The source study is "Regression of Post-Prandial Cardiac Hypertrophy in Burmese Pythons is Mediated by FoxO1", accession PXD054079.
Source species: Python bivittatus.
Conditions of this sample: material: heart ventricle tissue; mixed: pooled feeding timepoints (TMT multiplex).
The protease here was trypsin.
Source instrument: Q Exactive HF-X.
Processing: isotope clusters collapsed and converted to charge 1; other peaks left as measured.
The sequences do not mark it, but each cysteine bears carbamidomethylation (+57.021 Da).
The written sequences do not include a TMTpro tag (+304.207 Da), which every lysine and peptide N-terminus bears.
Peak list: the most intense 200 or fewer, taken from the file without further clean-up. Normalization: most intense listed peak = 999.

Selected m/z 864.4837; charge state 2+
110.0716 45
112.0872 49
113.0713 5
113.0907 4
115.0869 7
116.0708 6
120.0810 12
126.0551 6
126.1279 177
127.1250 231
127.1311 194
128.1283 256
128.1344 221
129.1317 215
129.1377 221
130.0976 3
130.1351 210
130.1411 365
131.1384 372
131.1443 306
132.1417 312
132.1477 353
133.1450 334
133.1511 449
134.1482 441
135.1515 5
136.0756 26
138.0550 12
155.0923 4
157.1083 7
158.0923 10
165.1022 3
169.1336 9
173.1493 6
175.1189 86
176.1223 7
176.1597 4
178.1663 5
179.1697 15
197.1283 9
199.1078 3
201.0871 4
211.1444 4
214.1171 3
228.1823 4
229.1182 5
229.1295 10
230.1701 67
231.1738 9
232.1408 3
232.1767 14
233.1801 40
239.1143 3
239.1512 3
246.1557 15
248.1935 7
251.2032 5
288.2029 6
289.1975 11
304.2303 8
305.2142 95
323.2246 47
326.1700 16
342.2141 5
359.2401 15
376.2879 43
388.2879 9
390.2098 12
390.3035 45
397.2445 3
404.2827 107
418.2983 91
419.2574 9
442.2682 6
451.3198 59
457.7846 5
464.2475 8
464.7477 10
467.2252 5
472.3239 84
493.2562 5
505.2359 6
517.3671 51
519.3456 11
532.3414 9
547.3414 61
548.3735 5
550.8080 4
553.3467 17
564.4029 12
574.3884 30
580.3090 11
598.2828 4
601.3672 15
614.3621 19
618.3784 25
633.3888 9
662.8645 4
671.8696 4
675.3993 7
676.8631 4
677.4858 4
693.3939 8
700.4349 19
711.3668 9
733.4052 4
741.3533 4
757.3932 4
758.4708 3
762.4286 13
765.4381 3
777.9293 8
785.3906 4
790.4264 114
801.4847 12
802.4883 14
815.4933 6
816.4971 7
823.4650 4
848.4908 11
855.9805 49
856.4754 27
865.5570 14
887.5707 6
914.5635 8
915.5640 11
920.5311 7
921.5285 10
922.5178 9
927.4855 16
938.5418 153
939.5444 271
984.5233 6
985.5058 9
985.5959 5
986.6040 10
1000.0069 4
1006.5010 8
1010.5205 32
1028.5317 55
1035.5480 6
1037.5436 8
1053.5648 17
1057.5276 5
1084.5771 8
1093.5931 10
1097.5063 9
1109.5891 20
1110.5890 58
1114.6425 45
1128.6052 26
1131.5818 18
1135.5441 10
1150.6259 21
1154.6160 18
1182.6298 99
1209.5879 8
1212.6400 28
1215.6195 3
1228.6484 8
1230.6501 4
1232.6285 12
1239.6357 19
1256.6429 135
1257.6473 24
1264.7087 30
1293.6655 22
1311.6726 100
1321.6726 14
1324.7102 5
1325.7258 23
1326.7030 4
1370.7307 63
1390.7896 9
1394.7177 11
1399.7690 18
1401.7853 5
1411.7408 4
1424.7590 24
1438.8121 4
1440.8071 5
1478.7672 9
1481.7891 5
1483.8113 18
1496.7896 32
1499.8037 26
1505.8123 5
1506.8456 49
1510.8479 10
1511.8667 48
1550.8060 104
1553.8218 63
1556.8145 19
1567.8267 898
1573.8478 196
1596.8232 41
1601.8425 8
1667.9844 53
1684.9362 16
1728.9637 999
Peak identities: 175.1189: y1 +R | 246.1557: y2 +A | 359.2401: y3 +L | 472.3239: y4 +L | 601.3672: y5 +E | 700.4349: y6 +V | 801.4847: y7 +T | 938.5418: y8 +H | 1053.5648: y9 +D | 1110.5890: y10 +G | 418.2983: b1 +L | 547.3414: b2 +E | 618.3784: b3 +A | 675.3993: b4 +G | 790.4264: b5 +D | 927.4855: b6 +H | 464.2475: b6^2+ | 1028.5317: b7 +T | 1256.6429: b9 +VE | 157.1083: y1-H2O | 158.0923: y1-NH3 | 229.1295: y2-NH3 | 342.2141: y3-NH3 | 920.5311: y8-H2O | 1010.5205: b7-H2O | 1109.5891: b8-H2O | 390.3035: a1 | 519.3456: a2 | 762.4286: a5 | 1228.6484: a9 | 467.2252: internal HTVE | 110.0716: imm(H) | 112.0872: imm(R-NH3) | 305.2142: whole tag | 126.1279: reporter ion | 127.1250: reporter ion | 127.1311: reporter ion | 128.1283: reporter ion | 128.1344: reporter ion | 129.1317: reporter ion | 129.1377: reporter ion | 130.1351: reporter ion | 130.1411: reporter ion | 131.1384: reporter ion | 131.1443: reporter ion | 132.1417: reporter ion | 132.1477: reporter ion | 133.1450: reporter ion | 133.1511: reporter ion | 134.1482: reporter ion | 135.1515: reporter ion | 113.0907: imm(R-NH3) iso1 | 176.1223: y1 iso1 | 1257.6473: b9 iso1
Leading candidate: LEAGDHTVELLAR, probability 99%
Chemical formula: C69[13C]7H127N19[15N]2O24 | Monoisotopic mass: 1726.9538 Da | Share of listed intensity explained: 56% | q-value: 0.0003 | Species: Python bivittatus | Order taken from the database: none